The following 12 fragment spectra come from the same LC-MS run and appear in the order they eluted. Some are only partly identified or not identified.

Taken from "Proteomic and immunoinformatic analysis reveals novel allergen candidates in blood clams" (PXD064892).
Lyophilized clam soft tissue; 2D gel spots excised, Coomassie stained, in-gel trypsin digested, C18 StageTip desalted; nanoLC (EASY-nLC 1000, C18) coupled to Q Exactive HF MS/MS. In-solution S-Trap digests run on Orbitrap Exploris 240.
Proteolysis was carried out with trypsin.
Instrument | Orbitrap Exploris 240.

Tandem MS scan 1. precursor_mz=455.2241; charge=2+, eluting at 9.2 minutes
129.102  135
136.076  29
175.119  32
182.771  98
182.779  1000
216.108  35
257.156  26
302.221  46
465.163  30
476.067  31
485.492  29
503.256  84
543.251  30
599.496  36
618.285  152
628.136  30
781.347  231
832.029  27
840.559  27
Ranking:
#1 KYDE[Carbamidomethyl]AAR | fair, 70%
#2 anything else | speculative, 30%
Annotated peaks:
129.102  135 <n/a>
136.076  29 <imm Y>
175.119  32 <y1>
182.771  98 <n/a>
182.779  1000 <n/a>
216.108  35 <n/a>
257.156  26 <n/a>
302.221  46 <n/a>
465.163  30 <internal YDE[Carbamidomethyl]>
476.067  31 <n/a>
485.492  29 <n/a>
503.256  84 <y4>
543.251  30 <n/a>
599.496  36 <n/a>
618.285  152 <y5>
628.136  30 <n/a>
781.347  231 <y6>
832.029  27 <n/a>
840.559  27 <n/a>

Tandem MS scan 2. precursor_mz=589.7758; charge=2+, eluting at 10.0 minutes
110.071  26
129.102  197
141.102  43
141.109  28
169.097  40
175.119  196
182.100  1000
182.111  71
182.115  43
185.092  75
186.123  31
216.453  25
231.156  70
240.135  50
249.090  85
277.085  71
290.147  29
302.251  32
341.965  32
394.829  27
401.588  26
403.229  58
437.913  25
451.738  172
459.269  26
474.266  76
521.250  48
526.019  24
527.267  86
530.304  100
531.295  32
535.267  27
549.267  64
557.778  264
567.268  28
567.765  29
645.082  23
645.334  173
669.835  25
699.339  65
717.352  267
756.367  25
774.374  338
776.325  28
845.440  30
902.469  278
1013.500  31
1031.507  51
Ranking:
#1 M[Oxidation]EKE[Carbamidomethyl]NALDR | speculative, 30%
#2 M[Oxidation]EK[Carbamidomethyl]ENALDR | speculative, 10%
#3 anything else | tentative, 60%
Annotated peaks, assuming the first:
110.071  26 <n/a>
129.102  197 <n/a>
141.102  43 <n/a>
141.109  28 <n/a>
169.097  40 <n/a>
175.119  196 <y1>
182.100  1000 <n/a>
182.111  71 <n/a>
182.115  43 <n/a>
185.092  75 <n/a>
186.123  31 <n/a>
216.453  25 <n/a>
231.156  70 <n/a>
240.135  50 <n/a>
249.090  85 <a2>
277.085  71 <b2>
290.147  29 <y2>
302.251  32 <n/a>
341.965  32 <n/a>
394.829  27 <n/a>
401.588  26 <n/a>
403.229  58 <y3>
437.913  25 <n/a>
451.738  172 <y7^2+>
459.269  26 <n/a>
474.266  76 <y4>
521.250  48 <n/a>
526.019  24 <n/a>
527.267  86 <n/a>
530.304  100 <n/a>
531.295  32 <n/a>
535.267  27 <n/a>
549.267  64 <n/a>
557.778  264 <prec-64^2+>
567.268  28 <n/a>
567.765  29 <n/a>
645.082  23 <n/a>
645.334  173 <n/a>
669.835  25 <n/a>
699.339  65 <n/a>
717.352  267 <n/a>
756.367  25 <y6-18>
774.374  338 <y6>
776.325  28 <b6>
845.440  30 <n/a>
902.469  278 <y7>
1013.500  31 <y8-18>
1031.507  51 <y8>

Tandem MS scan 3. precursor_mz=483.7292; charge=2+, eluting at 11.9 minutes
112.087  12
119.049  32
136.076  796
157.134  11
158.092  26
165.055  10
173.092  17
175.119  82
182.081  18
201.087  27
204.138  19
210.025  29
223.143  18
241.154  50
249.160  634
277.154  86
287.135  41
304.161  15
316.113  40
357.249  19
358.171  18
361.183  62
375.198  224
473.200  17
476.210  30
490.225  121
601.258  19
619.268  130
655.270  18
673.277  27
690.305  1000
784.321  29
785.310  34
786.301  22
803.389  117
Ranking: not identified

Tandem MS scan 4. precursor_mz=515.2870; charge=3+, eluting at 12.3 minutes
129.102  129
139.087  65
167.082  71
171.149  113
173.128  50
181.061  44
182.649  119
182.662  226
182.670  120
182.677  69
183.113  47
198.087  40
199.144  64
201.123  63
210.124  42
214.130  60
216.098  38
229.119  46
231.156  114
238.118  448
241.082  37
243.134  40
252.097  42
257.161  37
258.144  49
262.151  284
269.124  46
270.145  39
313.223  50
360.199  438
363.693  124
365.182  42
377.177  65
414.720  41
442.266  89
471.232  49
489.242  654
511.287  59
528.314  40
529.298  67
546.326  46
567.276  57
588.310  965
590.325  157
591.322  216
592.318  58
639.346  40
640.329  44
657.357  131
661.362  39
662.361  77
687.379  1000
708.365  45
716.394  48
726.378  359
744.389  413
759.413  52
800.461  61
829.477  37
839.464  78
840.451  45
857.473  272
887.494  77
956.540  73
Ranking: unidentified

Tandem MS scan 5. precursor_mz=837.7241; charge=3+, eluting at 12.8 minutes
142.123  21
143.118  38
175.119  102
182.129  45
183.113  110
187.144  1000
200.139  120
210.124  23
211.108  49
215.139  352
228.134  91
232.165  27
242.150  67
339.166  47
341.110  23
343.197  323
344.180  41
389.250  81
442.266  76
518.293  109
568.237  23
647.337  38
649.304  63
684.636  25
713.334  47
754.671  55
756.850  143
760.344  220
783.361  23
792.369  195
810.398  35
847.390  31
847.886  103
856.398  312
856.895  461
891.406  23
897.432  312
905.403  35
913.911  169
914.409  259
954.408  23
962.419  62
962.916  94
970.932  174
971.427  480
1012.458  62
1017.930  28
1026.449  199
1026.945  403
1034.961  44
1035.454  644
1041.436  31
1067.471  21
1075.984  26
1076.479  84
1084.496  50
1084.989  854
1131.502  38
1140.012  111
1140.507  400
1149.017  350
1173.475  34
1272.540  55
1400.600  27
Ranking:
#1 TLQVQ[Deamidated]NDQASQREDSYEETIR | tentative, 45%
#2 TLQVQN[Deamidated]DQASQREDSYEETIR | tentative, 40%
#3 TLQVQNDQ[Deamidated]ASQREDSYEETIR | speculative, 10%
Annotated peaks, assuming the first:
142.123  21 <n/a>
143.118  38 <n/a>
175.119  102 <y1>
182.129  45 <n/a>
183.113  110 <n/a>
187.144  1000 <a2>
200.139  120 <internal QV-28>
210.124  23 <n/a>
211.108  49 <n/a>
215.139  352 <b2>
228.134  91 <internal QV>
232.165  27 <n/a>
242.150  67 <internal LQ>
339.166  47 <n/a>
341.110  23 <n/a>
343.197  323 <b3>
344.180  41 <internal ETI>
389.250  81 <y3>
442.266  76 <b4>
518.293  109 <y4>
568.237  23 <n/a>
647.337  38 <y5>
649.304  63 <y10^2+>
684.636  25 <n/a>
713.334  47 <y11^2+>
754.671  55 <n/a>
756.850  143 <y12^2+>
760.344  220 <n/a>
783.361  23 <n/a>
792.369  195 <y13^2+>
810.398  35 <y6>
847.390  31 <y14-18^2+>
847.886  103 <y14-17^2+>
856.398  312 <y14^2+>
856.895  461 <y14^2+ isotope>
891.406  23 <n/a>
897.432  312 <y7>
905.403  35 <y15-17^2+>
913.911  169 <y15^2+>
914.409  259 <y15^2+ isotope>
954.408  23 <n/a>
962.419  62 <y16-17^2+>
962.916  94 <y16-17^2+ isotope>
970.932  174 <y16^2+>
971.427  480 <n/a>
1012.458  62 <y8>
1017.930  28 <n/a>
1026.449  199 <y17-18^2+>
1026.945  403 <y17-17^2+>
1034.961  44 <n/a>
1035.454  644 <y17^2+>
1041.436  31 <n/a>
1067.471  21 <n/a>
1075.984  26 <y18-18^2+>
1076.479  84 <y18-17^2+>
1084.496  50 <n/a>
1084.989  854 <y18^2+>
1131.502  38 <n/a>
1140.012  111 <y19-18^2+>
1140.507  400 <y19-17^2+>
1149.017  350 <y19^2+>
1173.475  34 <n/a>
1272.540  55 <n/a>
1400.600  27 <n/a>

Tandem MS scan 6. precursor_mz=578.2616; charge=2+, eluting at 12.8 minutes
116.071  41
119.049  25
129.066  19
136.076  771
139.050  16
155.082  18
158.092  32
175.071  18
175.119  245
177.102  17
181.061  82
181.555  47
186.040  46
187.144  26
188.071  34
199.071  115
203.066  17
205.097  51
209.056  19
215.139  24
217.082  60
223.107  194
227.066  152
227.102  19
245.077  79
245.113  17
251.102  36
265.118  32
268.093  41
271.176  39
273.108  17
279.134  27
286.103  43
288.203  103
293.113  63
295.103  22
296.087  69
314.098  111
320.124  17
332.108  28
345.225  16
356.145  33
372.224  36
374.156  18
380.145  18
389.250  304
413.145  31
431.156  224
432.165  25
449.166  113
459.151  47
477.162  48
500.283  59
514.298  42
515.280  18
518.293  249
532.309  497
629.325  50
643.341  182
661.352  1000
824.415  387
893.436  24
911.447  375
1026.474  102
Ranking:
#1 EDSYEE[Methyl]TIR | fair, 75%
#2 EDSYE[Methyl]ETIR | speculative, 15%
Annotated peaks, assuming the first:
116.071  41 <n/a>
119.049  25 <n/a>
129.066  19 <n/a>
136.076  771 <imm Y>
139.050  16 <n/a>
155.082  18 <n/a>
158.092  32 <y1-17>
175.071  18 <internal DS-28>
175.119  245 <y1>
177.102  17 <n/a>
181.061  82 <n/a>
181.555  47 <n/a>
186.040  46 <n/a>
187.144  26 <internal TI-28>
188.071  34 <n/a>
199.071  115 <n/a>
203.066  17 <internal DS>
205.097  51 <n/a>
209.056  19 <n/a>
215.139  24 <internal TI>
217.082  60 <a2>
223.107  194 <internal SY-28>
227.066  152 <b2-18>
227.102  19 <internal E[Methyl]T-18>
245.077  79 <b2>
245.113  17 <internal E[Methyl]T>
251.102  36 <internal SY>
265.118  32 <internal YE-28>
268.093  41 <n/a>
271.176  39 <y2-17>
273.108  17 <internal EE[Methyl]>
279.134  27 <n/a>
286.103  43 <n/a>
288.203  103 <y2>
293.113  63 <internal YE>
295.103  22 <n/a>
296.087  69 <n/a>
314.098  111 <b3-18>
320.124  17 <n/a>
332.108  28 <b3>
345.225  16 <n/a>
356.145  33 <internal EE[Methyl]T-18>
372.224  36 <y3-17>
374.156  18 <internal EE[Methyl]T>
380.145  18 <internal SYE>
389.250  304 <y3>
413.145  31 <n/a>
431.156  224 <n/a>
432.165  25 <n/a>
449.166  113 <n/a>
459.151  47 <n/a>
477.162  48 <b4-18>
500.283  59 <n/a>
514.298  42 <y4-18>
515.280  18 <y4-17>
518.293  249 <n/a>
532.309  497 <y4>
629.325  50 <n/a>
643.341  182 <y5-18>
661.352  1000 <y5>
824.415  387 <y6>
893.436  24 <y7-18>
911.447  375 <y7>
1026.474  102 <y8>

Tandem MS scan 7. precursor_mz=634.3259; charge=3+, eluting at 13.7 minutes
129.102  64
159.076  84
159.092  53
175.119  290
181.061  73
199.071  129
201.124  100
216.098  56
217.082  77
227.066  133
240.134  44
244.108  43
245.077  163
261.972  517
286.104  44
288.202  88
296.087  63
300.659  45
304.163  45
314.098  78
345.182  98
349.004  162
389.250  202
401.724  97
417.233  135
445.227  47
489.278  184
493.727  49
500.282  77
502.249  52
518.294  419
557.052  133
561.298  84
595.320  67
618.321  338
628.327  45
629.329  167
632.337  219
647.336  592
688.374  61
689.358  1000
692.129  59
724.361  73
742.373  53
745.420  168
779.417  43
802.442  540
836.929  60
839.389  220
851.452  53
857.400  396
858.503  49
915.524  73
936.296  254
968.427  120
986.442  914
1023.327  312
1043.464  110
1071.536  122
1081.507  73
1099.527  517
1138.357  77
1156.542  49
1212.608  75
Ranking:
#1 EVDRLEDELLAEK[Carbamidomethyl]ER | fair, 70%
#2 EVDRLEDELLAEKE[Carbamidomethyl]R | speculative, 15%
#3 anything else | speculative, 15%
Annotated peaks, assuming the first:
129.102  64 <n/a>
159.076  84 <n/a>
159.092  53 <n/a>
175.119  290 <y1>
181.061  73 <n/a>
199.071  129 <n/a>
201.124  100 <a2>
216.098  56 <n/a>
217.082  77 <internal ED-28>
227.066  133 <internal ED-18>
240.134  44 <n/a>
244.108  43 <n/a>
245.077  163 <internal ED>
261.972  517 <n/a>
286.104  44 <n/a>
288.202  88 <n/a>
296.087  63 <n/a>
300.659  45 <y4-18^2+>
304.163  45 <y2>
314.098  78 <n/a>
345.182  98 <y5^2+>
349.004  162 <n/a>
389.250  202 <n/a>
401.724  97 <y6^2+>
417.233  135 <n/a>
445.227  47 <n/a>
489.278  184 <y3>
493.727  49 <b8^2+>
500.282  77 <n/a>
502.249  52 <n/a>
518.294  419 <n/a>
557.052  133 <n/a>
561.298  84 <n/a>
595.320  67 <b5-18>
618.321  338 <y4>
628.327  45 <prec-18^3+>
629.329  167 <n/a>
632.337  219 <n/a>
647.336  592 <n/a>
688.374  61 <n/a>
689.358  1000 <y5>
692.129  59 <n/a>
724.361  73 <b6-18>
742.373  53 <b6>
745.420  168 <n/a>
779.417  43 <y12^2+>
802.442  540 <y6>
836.929  60 <y13^2+>
839.389  220 <b7-18>
851.452  53 <n/a>
857.400  396 <b7>
858.503  49 <n/a>
915.524  73 <y7>
936.296  254 <n/a>
968.427  120 <b8-18>
986.442  914 <b8>
1023.327  312 <n/a>
1043.464  110 <n/a>
1071.536  122 <a9>
1081.507  73 <b9-18>
1099.527  517 <b9>
1138.357  77 <n/a>
1156.542  49 <n/a>
1212.608  75 <b10>

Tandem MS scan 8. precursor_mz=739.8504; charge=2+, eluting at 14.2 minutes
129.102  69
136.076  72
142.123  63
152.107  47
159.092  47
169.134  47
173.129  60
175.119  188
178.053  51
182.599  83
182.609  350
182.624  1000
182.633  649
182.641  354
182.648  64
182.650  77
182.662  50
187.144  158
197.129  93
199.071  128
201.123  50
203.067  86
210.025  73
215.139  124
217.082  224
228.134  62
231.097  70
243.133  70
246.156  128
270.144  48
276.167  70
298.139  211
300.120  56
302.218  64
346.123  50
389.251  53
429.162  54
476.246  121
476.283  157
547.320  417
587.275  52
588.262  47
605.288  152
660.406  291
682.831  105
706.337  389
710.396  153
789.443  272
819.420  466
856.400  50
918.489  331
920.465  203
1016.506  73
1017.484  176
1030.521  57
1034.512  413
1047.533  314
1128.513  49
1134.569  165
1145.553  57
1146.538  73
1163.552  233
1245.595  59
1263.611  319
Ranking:
#1 DSLENTLTETEAR | good, 85%
#2 anything else | speculative, 15%
Molecular formula: C59H99N17O27 | Explained intensity: 29% | Bond coverage: 10 of 12 | Order taken from the database: D1-S2, T10-E11
Annotated peaks:
129.102  69 <n/a>
136.076  72 <n/a>
142.123  63 <n/a>
152.107  47 <n/a>
159.092  47 <n/a>
169.134  47 <n/a>
173.129  60 <n/a>
175.119  188 <y1>
178.053  51 <n/a>
182.599  83 <n/a>
182.609  350 <n/a>
182.624  1000 <n/a>
182.633  649 <n/a>
182.641  354 <n/a>
182.648  64 <n/a>
182.650  77 <n/a>
182.662  50 <n/a>
187.144  158 <n/a>
197.129  93 <n/a>
199.071  128 <n/a>
201.123  50 <n/a>
203.067  86 <b2>
210.025  73 <n/a>
215.139  124 <n/a>
217.082  224 <n/a>
228.134  62 <n/a>
231.097  70 <n/a>
243.133  70 <n/a>
246.156  128 <y2>
270.144  48 <n/a>
276.167  70 <n/a>
298.139  211 <b3-18>
300.120  56 <n/a>
302.218  64 <n/a>
346.123  50 <n/a>
389.251  53 <n/a>
429.162  54 <n/a>
476.246  121 <y4>
476.283  157 <n/a>
547.320  417 <n/a>
587.275  52 <y5-18>
588.262  47 <y5-17>
605.288  152 <y5>
660.406  291 <n/a>
682.831  105 <n/a>
706.337  389 <y6>
710.396  153 <n/a>
789.443  272 <n/a>
819.420  466 <y7>
856.400  50 <b8-18>
918.489  331 <n/a>
920.465  203 <y8>
1016.506  73 <y9-18>
1017.484  176 <y9-17>
1030.521  57 <n/a>
1034.512  413 <y9>
1047.533  314 <n/a>
1128.513  49 <n/a>
1134.569  165 <n/a>
1145.553  57 <y10-18>
1146.538  73 <n/a>
1163.552  233 <y10>
1245.595  59 <n/a>
1263.611  319 <n/a>

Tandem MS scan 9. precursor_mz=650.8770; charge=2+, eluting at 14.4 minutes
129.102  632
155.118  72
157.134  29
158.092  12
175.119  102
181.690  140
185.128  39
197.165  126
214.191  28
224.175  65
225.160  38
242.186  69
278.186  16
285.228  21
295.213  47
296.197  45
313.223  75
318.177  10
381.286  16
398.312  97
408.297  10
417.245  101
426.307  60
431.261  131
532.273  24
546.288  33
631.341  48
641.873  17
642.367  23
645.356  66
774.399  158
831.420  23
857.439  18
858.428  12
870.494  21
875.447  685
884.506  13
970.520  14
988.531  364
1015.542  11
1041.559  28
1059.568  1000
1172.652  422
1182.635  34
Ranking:
#1 KLAITEVDLE[Methyl]R | good, 85%
#2 anything else | speculative, 15%
Molecular formula: C57H101N15O19 | Explained intensity: 75% | Bond coverage: 10 of 10 | Order taken from the database: none
Annotated peaks:
129.102  632 <n/a>
155.118  72 <n/a>
157.134  29 <internal LA-28>
158.092  12 <y1-17>
175.119  102 <y1>
181.690  140 <n/a>
185.128  39 <internal LA>
197.165  126 <n/a>
214.191  28 <a2>
224.175  65 <b2-18>
225.160  38 <b2-17>
242.186  69 <b2>
278.186  16 <n/a>
285.228  21 <a3>
295.213  47 <b3-18>
296.197  45 <b3-17>
313.223  75 <b3>
318.177  10 <y2>
381.286  16 <n/a>
398.312  97 <a4>
408.297  10 <b4-18>
417.245  101 <n/a>
426.307  60 <b4>
431.261  131 <y3>
532.273  24 <n/a>
546.288  33 <y4>
631.341  48 <n/a>
641.873  17 <prec-18^2+>
642.367  23 <prec-17^2+>
645.356  66 <y5>
774.399  158 <y6>
831.420  23 <n/a>
857.439  18 <y7-18>
858.428  12 <y7-17>
870.494  21 <b8>
875.447  685 <y7>
884.506  13 <n/a>
970.520  14 <y8-18>
988.531  364 <y8>
1015.542  11 <n/a>
1041.559  28 <y9-18>
1059.568  1000 <y9>
1172.652  422 <y10>
1182.635  34 <n/a>

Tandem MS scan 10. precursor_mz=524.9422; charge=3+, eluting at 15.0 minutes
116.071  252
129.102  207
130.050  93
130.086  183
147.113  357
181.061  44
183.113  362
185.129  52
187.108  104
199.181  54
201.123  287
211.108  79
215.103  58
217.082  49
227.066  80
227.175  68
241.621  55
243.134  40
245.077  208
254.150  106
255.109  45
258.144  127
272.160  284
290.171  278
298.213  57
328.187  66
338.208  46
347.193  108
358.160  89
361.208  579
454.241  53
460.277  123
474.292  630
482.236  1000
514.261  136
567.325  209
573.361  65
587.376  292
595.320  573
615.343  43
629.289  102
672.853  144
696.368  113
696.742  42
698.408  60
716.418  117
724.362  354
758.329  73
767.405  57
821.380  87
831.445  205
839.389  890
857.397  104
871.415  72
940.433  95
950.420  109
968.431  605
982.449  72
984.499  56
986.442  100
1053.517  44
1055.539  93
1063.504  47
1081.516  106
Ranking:
#1 EVDRLEDELLAE[Methyl]K | good, 90%
Molecular formula: C67H113N17O26 | Explained intensity: 76% | Bond coverage: 9 of 12 | Order taken from the database: E1-V2, R4-E6
Annotated peaks:
116.071  252 <n/a>
129.102  207 <y1-18>
130.050  93 <n/a>
130.086  183 <y1-17>
147.113  357 <y1>
181.061  44 <n/a>
183.113  362 <n/a>
185.129  52 <internal LA>
187.108  104 <internal VD-28>
199.181  54 <internal LL-28>
201.123  287 <a2>
211.108  79 <b2-18>
215.103  58 <internal VD>
217.082  49 <internal ED-28>
227.066  80 <internal ED-18>
227.175  68 <internal LL>
241.621  55 <b4-18^2+>
243.134  40 <internal LE>
245.077  208 <internal ED>
254.150  106 <n/a>
255.109  45 <n/a>
258.144  127 <n/a>
272.160  284 <y2-18>
290.171  278 <y2>
298.213  57 <internal LLA>
328.187  66 <internal LAE[Methyl]>
338.208  46 <n/a>
347.193  108 <n/a>
358.160  89 <internal LED>
361.208  579 <y3>
454.241  53 <n/a>
460.277  123 <n/a>
474.292  630 <y4>
482.236  1000 <b4-18>
514.261  136 <internal DRLE>
567.325  209 <n/a>
573.361  65 <n/a>
587.376  292 <y5>
595.320  573 <b5-18>
615.343  43 <y10^2+>
629.289  102 <n/a>
672.853  144 <y11^2+>
696.368  113 <n/a>
696.742  42 <n/a>
698.408  60 <y6-18>
716.418  117 <y6>
724.362  354 <b6-18>
758.329  73 <n/a>
767.405  57 <n/a>
821.380  87 <n/a>
831.445  205 <y7>
839.389  890 <b7-18>
857.397  104 <b7>
871.415  72 <n/a>
940.433  95 <n/a>
950.420  109 <n/a>
968.431  605 <b8-18>
982.449  72 <n/a>
984.499  56 <n/a>
986.442  100 <b8>
1053.517  44 <n/a>
1055.539  93 <n/a>
1063.504  47 <n/a>
1081.516  106 <b9-18>

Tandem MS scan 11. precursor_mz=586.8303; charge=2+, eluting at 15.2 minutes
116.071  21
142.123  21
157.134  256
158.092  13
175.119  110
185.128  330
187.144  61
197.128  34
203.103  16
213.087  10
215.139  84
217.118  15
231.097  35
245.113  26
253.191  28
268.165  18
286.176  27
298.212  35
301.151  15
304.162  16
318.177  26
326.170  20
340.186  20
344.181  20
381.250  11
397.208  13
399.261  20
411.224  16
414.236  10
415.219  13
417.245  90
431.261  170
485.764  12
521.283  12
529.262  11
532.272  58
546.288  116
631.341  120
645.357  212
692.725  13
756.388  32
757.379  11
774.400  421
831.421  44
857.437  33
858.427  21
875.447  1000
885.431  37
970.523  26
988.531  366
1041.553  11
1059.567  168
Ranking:
#1 LAITEVDLE[Methyl]R | good, 90%
Molecular formula: C51H89N13O18 | Explained intensity: 88% | Bond coverage: 9 of 9 | Order taken from the database: none
Annotated peaks:
116.071  21 <n/a>
142.123  21 <n/a>
157.134  256 <a2>
158.092  13 <y1-17>
175.119  110 <y1>
185.128  330 <b2>
187.144  61 <internal IT-28>
197.128  34 <internal IT-18>
203.103  16 <internal TE-28>
213.087  10 <internal TE-18>
215.139  84 <internal IT>
217.118  15 <n/a>
231.097  35 <internal TE>
245.113  26 <n/a>
253.191  28 <n/a>
268.165  18 <internal AIT-18>
286.176  27 <internal AIT>
298.212  35 <b3>
301.151  15 <y2-17>
304.162  16 <n/a>
318.177  26 <y2>
326.170  20 <internal ITE-18>
340.186  20 <n/a>
344.181  20 <internal ITE>
381.250  11 <b4-18>
397.208  13 <n/a>
399.261  20 <b4>
411.224  16 <n/a>
414.236  10 <y3-17>
415.219  13 <internal AITE>
417.245  90 <n/a>
431.261  170 <y3>
485.764  12 <y8-18^2+>
521.283  12 <y9-18^2+>
529.262  11 <y4-17>
532.272  58 <n/a>
546.288  116 <y4>
631.341  120 <n/a>
645.357  212 <y5>
692.725  13 <n/a>
756.388  32 <y6-18>
757.379  11 <y6-17>
774.400  421 <y6>
831.421  44 <n/a>
857.437  33 <y7-18>
858.427  21 <y7-17>
875.447  1000 <y7>
885.431  37 <n/a>
970.523  26 <y8-18>
988.531  366 <y8>
1041.553  11 <y9-18>
1059.567  168 <y9>

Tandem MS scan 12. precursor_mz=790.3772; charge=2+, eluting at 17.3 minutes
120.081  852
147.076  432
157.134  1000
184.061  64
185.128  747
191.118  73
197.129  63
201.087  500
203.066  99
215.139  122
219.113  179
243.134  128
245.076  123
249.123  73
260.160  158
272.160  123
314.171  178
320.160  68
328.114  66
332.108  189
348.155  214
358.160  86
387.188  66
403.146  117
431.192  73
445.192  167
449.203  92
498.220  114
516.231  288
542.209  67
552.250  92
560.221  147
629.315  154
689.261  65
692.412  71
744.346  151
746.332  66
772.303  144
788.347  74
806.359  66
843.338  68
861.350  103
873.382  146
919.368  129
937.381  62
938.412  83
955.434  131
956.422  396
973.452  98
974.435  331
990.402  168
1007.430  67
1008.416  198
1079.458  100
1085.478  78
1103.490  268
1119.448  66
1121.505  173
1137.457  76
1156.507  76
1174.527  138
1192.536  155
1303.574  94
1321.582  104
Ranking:
#1 AISDELDQTFAELAG | firm, 99%
Molecular formula: C68H106N16O27 | Explained intensity: 69% | Bond coverage: 9 of 14 | Order taken from the database: A1-I2, Q8-T9, F10-E12, A14-G15
Annotated peaks:
120.081  852 <imm F>
147.076  432 <y2>
157.134  1000 <a2>
184.061  64 <n/a>
185.128  747 <b2>
191.118  73 <internal FA-28>
197.129  63 <n/a>
201.087  500 <internal AE>
203.066  99 <internal SD>
215.139  122 <internal EL-28>
219.113  179 <internal FA>
243.134  128 <internal EL>
245.076  123 <internal DE>
249.123  73 <internal TF>
260.160  158 <y3>
272.160  123 <b3>
314.171  178 <internal AEL>
320.160  68 <internal TFA>
328.114  66 <n/a>
332.108  189 <internal SDE>
348.155  214 <internal FAE>
358.160  86 <internal DEL>
387.188  66 <b4>
403.146  117 <n/a>
431.192  73 <n/a>
445.192  167 <internal ISDE>
449.203  92 <internal TFAE>
498.220  114 <b5-18>
516.231  288 <b5>
542.209  67 <n/a>
552.250  92 <n/a>
560.221  147 <n/a>
629.315  154 <b6>
689.261  65 <n/a>
692.412  71 <n/a>
744.346  151 <b7>
746.332  66 <n/a>
772.303  144 <n/a>
788.347  74 <n/a>
806.359  66 <n/a>
843.338  68 <n/a>
861.350  103 <n/a>
873.382  146 <n/a>
919.368  129 <n/a>
937.381  62 <n/a>
938.412  83 <n/a>
955.434  131 <b9-18>
956.422  396 <b9-17>
973.452  98 <b9>
974.435  331 <n/a>
990.402  168 <n/a>
1007.430  67 <n/a>
1008.416  198 <n/a>
1079.458  100 <n/a>
1085.478  78 <n/a>
1103.490  268 <b10-17>
1119.448  66 <n/a>
1121.505  173 <n/a>
1137.457  76 <n/a>
1156.507  76 <n/a>
1174.527  138 <b11-17>
1192.536  155 <n/a>
1303.574  94 <b12-17>
1321.582  104 <n/a>